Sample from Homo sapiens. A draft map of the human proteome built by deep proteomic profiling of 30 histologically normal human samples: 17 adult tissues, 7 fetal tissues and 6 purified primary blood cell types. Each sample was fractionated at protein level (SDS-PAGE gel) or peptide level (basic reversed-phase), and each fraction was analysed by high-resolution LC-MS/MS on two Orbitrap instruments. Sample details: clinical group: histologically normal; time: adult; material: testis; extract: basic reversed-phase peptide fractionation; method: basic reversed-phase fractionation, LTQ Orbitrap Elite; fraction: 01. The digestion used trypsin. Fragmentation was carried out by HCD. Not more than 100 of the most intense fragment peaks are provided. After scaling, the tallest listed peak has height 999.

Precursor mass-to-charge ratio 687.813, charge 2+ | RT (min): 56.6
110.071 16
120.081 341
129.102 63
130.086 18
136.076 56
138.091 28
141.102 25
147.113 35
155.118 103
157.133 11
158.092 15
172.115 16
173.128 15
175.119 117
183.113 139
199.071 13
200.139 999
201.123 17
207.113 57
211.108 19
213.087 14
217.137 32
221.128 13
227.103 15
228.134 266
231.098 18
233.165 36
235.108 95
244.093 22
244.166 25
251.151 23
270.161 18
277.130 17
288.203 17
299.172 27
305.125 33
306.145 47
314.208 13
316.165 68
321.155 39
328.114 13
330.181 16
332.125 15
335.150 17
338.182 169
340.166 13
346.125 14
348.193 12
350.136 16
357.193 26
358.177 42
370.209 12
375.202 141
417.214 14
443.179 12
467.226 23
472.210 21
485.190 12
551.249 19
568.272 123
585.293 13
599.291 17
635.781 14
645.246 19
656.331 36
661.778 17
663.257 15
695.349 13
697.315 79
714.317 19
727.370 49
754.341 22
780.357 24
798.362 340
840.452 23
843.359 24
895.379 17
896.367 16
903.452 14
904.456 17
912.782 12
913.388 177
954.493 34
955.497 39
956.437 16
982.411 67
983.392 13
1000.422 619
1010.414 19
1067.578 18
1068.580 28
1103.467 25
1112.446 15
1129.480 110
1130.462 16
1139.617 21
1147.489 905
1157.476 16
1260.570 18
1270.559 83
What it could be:
* NLFSDTETEYR (0.99)
Explained intensity: 76%
Cleavages seen: 10 of 10
Precursor neutral mass: 1373.611 Da
Residues whose order the peaks leave open: none
Fragment assignments:
- a2, 200.139
- y9, 1147.489
- y8, 1000.422
- immonium F, 120.081
- y6, 798.362
- b2, 228.134
- y7, 913.388
- y2, 338.182
- b3, 375.202
- y4, 568.272
- y1, 175.119
- y9-H2O, 1129.480
- FS internal, 235.108
- y5, 697.315
- y8-H2O, 982.411
- FS-CO internal, 207.113
- immonium Y, 136.076
- b3-NH3, 358.177
- y2-NH3, 321.155
- b3-H2O, 357.193
- y6-H2O, 780.357
- y3, 467.226
- y4-NH3, 551.249
- b2-NH3, 211.108
- TE internal, 231.098
- y10, 1260.570
- y7-H2O, 895.379
- y7-NH3, 896.367
- LFS-H2O internal, 330.181
- FSD internal, 350.136
- y9-NH3, 1130.462
- FSD-H2O internal, 332.125
- y1-NH3, 158.092
- TE-H2O internal, 213.087
- DTE internal, 346.125
- y8-NH3, 983.392
- DTE-H2O internal, 328.114
- LFS internal, 348.193